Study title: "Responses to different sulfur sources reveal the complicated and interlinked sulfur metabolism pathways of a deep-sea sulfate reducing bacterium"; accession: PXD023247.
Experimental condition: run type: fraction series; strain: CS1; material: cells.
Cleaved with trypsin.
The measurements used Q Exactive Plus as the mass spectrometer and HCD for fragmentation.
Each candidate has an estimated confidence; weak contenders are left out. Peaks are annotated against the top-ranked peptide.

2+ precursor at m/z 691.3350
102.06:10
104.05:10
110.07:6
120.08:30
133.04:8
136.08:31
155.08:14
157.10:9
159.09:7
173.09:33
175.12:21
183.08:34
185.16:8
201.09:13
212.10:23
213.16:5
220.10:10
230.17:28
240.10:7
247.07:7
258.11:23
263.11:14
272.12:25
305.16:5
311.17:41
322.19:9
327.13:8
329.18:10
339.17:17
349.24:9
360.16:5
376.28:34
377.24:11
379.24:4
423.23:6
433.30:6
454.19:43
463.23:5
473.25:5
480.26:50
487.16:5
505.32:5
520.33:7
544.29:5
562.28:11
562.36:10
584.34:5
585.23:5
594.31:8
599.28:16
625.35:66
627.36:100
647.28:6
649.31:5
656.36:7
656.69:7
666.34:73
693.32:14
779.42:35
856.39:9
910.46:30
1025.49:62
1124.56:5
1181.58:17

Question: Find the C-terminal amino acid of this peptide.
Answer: Arginine [R].

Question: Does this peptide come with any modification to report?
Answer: Modifications to report: none.

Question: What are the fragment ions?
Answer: 175.12: y1; 322.19: y2; 423.23: y3; 480.26: y4; 666.34: y5; 779.42: y6; 910.46: y7; 1025.49: y8; 1124.56: y9; 1181.58: y10; 201.09: b2; 258.11: b3; 305.16: y2-NH3; 463.23: y4-NH3; 649.31: y5-NH3; 183.08: b2-H2O; 240.10: b3-H2O; 339.17: b4-H2O; 454.19: b5-H2O; 585.23: b6-H2O; 102.06: a1; 173.09: a2; 157.10: int GV; 247.07: int DM; 272.12: int GVD; 360.16: int DML; 104.05: Imm-M; 120.08: Imm-F; 159.09: Imm-W

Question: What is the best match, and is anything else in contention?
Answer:
1. EAGVDMLWGTFR | 0.99